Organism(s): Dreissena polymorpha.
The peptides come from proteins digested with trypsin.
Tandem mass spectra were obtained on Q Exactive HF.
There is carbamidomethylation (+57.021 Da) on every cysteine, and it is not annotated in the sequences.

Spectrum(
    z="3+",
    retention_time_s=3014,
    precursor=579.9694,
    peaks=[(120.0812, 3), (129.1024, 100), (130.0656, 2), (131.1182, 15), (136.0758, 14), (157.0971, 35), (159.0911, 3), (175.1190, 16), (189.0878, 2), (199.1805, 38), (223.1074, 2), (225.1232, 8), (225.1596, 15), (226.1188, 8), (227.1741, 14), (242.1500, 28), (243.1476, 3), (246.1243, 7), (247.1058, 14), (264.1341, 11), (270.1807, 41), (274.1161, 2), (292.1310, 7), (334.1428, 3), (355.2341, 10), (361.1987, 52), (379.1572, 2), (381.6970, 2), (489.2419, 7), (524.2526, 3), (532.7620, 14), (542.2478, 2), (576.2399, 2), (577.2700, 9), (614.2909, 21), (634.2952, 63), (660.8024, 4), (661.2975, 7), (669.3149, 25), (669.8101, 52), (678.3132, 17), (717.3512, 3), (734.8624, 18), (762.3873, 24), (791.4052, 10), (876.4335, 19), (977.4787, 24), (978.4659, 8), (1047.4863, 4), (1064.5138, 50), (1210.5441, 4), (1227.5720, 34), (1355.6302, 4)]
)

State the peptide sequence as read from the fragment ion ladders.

The precursor, m/z 579.9694 with charge state 3+, has neutral mass 1736.886 Da.

From the C-terminus, the y series, with water plus one proton (19.018) as its origin:
y1 175.1190: +156.1012 = R
y2 361.1987: +186.0797 = W
y4 577.2700: +216.0713 = a mass that would fit D + T, or E + S
y5 634.2952: +57.0252 = G
y6 762.3873: +128.0921 = K
y7 876.4335: +114.0462 = N
y8 977.4787: +101.0452 = T
y9 1064.5138: +87.0351 = S
y10 1227.5720: +163.0582 = Y
y11 1355.6302: +128.0582 = Q
Final y -> MH+: 382.26 = residues left unassigned

In the b series, reading runs from the N-terminus and begins at a proton (1.007):
b 157.0971: +156.0898 = a mass that would fit R, or G + V
b 270.1807: +113.0836 = L/I

Joining the ladders at b 270.1807 and y 1355.6302: 113.09 = L/I

Reading, N- to C-terminus: <gap 156.0898>LLQYSTNKG<gap 216.0713>WR (unresolved stretches are given as masses). Any L could be I.

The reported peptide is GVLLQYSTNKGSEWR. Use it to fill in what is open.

156.0898 = GV (calculated 156.090)
216.0713 = SE (calculated 216.075)
Calculated mass 1736.885 Da; observed 1736.886 Da.

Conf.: confident
Identified fragments: 175.1190 is y1+; 361.1987 is y2+; 577.2700 is y4+; 634.2952 is y5+; 762.3873 is y6+; 381.6970 is y6++; 876.4335 is y7+; 977.4787 is y8+; 489.2419 is y8++; 1064.5138 is y9+; 532.7620 is y9++; 1227.5720 is y10+; 614.2909 is y10++; 1355.6302 is y11+; 678.3132 is y11++; 734.8624 is y12++; 791.4052 is y13++; 157.0971 is b2+; 270.1807 is b3+; 1047.4863 is y9-NH3+; 524.2526 is y9-NH3++; 1210.5441 is y10-NH3+; 669.3149 is y11-H2O++; 669.8101 is y11-NH3++; 129.1024 is a2+; 189.0878 is internal ST; 199.1805 is internal LL-CO; 227.1741 is internal LL; 242.1500 is internal LQ; 264.1341 is internal QY-CO; 292.1310 is internal QY; 355.2341 is internal LLQ; 136.0758 is imm. Y; 159.0911 is imm. W